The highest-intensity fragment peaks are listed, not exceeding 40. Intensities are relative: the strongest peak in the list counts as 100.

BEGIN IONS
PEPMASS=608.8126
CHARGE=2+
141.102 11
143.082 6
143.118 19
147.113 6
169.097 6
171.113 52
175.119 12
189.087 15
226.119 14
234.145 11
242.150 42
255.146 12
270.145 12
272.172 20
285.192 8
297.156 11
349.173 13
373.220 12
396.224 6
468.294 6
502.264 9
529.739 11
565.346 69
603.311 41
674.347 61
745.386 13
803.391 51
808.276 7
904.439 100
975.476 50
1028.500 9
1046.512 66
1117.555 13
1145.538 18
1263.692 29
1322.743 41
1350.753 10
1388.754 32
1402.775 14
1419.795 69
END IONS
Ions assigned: 175.119 y1, 272.172 y2, 373.220 y3, 502.264 y4, 603.311 y5, 674.347 y6, 803.391 y7, 904.439 y8, 975.476 y9, 1046.512 y10, 1117.555 y11, 171.113 b2, 242.150 b3, 255.146 y2-NH3, 1028.500 y10-H2O, 396.224 b5-H2O, 143.118 a2, 143.082 int. AA
Proposed sequence: VAAATEATETPR, probability 99%
Mods: none; Formula: C50H85N15O20; Monoisotopic mass: 1215.6095 Da; Intensity explained: 58%; Cleavages seen: 11 of 11; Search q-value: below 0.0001; Protein match: Armadillo repeat-containing X-linked protein 2 (Armcx2, Q6A058); Neutral mass: 1215.611 Da

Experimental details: Source organism: Mus musculus. Sample details: material: RNA pull-down eluate from differentiated neuronal cell lysate; extract: desthiobiotinylated RNA affinity purification. For digestion, trypsin was used. What were the spectra measured on? Q Exactive HF. Charge deconvolution was applied to those fragments whose charge was readable.